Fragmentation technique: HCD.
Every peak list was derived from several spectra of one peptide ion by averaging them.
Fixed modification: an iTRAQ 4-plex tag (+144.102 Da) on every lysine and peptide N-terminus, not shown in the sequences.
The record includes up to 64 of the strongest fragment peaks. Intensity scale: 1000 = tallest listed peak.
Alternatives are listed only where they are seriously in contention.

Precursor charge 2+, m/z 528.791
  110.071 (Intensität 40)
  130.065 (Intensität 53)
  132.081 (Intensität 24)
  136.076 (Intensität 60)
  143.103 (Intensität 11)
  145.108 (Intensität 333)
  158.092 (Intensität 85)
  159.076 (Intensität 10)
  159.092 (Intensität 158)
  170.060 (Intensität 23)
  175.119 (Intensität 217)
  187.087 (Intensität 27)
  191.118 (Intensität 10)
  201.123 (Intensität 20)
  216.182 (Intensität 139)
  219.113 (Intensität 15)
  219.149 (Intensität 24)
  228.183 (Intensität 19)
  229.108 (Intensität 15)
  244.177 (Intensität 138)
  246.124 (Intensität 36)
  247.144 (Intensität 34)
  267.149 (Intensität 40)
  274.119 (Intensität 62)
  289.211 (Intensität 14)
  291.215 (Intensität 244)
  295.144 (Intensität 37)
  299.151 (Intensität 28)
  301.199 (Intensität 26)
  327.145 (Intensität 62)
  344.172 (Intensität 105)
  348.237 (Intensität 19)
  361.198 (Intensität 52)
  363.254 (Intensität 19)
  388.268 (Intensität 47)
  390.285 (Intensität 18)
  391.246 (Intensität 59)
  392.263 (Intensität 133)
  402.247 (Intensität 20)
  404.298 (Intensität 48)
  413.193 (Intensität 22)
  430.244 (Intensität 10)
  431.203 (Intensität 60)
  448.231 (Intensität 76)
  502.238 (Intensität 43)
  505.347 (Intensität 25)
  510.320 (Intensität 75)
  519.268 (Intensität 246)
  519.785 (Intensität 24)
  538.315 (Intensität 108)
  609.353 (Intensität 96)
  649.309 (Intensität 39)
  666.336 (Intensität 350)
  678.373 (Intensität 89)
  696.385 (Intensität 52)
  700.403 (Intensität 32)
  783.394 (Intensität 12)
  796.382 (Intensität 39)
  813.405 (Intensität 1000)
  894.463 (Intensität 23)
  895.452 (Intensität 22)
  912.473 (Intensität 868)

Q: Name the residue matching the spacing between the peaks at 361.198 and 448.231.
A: The interval measures 87.033 and matches serine (S), residue mass 87.032.

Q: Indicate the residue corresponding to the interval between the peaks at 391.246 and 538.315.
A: The match is phenylalanine (F): gap 147.069, residue mass 147.068.

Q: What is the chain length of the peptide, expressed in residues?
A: 7 residues in total.

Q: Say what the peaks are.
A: y1 175.119 | y2 361.198 | y3 448.231 | y4 519.268 | y5 666.336 | y6 813.405 | b1 244.177 | b2 391.246 | b3 538.315 | b4 609.353 | b5 696.385 | y1-NH3 158.092 | y2-NH3 344.172 | y3-NH3 431.203 | y4-NH3 502.238 | y5-NH3 649.309 | y6-NH3 796.382 | b5-H2O 678.373 | a1 216.182 | a2 363.254 | a3 510.320 | p-H2O²⁺ 519.785 | AS internal 159.076 | FA-CO internal 191.118 | FA internal 219.113 | SW-CO internal 246.124 | FF-CO internal 267.149 | SW internal 274.119 | FF internal 295.144 | immonium W 159.092 | cleaved tag 145.108

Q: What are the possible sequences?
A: VFFASWR
P(correct): 99%
Not ruled out: nothing close

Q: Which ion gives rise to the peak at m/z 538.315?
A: The peak at m/z 538.315 belongs to b3, i.e. the first 3 residues (VFF), charge 1+.

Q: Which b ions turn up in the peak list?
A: b1, b2, b3, b4 and b5.